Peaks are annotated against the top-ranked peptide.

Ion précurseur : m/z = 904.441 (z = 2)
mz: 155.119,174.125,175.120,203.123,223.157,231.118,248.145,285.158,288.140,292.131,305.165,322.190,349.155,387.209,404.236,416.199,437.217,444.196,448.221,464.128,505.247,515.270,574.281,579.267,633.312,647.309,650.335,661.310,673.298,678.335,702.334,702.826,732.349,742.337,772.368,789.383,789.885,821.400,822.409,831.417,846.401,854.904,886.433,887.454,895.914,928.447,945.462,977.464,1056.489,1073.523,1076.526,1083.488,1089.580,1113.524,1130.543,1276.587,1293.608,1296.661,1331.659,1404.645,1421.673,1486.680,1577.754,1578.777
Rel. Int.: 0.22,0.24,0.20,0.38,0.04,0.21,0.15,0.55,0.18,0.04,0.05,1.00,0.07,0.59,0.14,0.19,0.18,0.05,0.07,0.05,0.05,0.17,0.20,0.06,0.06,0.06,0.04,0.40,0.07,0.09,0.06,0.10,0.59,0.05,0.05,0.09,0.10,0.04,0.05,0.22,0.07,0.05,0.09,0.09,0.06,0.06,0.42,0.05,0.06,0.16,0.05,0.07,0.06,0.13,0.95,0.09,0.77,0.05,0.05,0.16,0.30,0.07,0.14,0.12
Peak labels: 175.120 is y_1, 203.123 is a_2, 231.118 is b_2, 285.158 is K(fo)Q internal, 288.140 is MK(fo) internal, 292.131 is QY internal, 305.165 is y_2-NH3, 322.190 is y_2, 349.155 is QYG internal, 387.209 is b_3, 416.199 is MK(fo)Q internal, 437.217 is y_3, 448.221 is K(fo)QY internal, 505.247 is K(fo)QYG internal, 515.270 is b_4, 574.281 is y_4, 579.267 is MK(fo)QY internal, 647.309 is y_11++, 650.335 is a_5, 661.310 is y_5, 678.335 is b_5, 702.334 is y_12-H2O++, 702.826 is y_12-NH3++, 732.349 is y_6, 789.383 is y_13++, 789.885 is y_13++ iso1, 831.417 is y_7, 854.904 is y_14++, 945.462 is y_8, 977.464 is b_8, 1056.489 is y_9-NH3, 1073.523 is y_9, 1076.526 is b_9, 1113.524 is y_10-NH3, 1130.543 is y_10, 1276.587 is y_11-NH3, 1293.608 is y_11, 1404.645 is y_12-NH3, 1421.673 is y_12, 1486.680 is b_13, 1577.754 is y_13
Top candidate: VMK(fo)QYGQNVASHDFR (very likely, 90%)
Theoretical neutral mass: 1806.8472 Da
Matched intensity: 83%
Bond coverage: 14 of 14
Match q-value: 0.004
Protein: Egg-specific protein (693022, Q17219)
Position in protein: 450-464
Observed mass: 1806.867 Da

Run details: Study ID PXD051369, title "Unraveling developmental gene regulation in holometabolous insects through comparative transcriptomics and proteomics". The origin of the sample is Bombyx mori. Protease used: trypsin. Spectra were acquired by HCD fragmentation; the instrument was Orbitrap Exploris 480.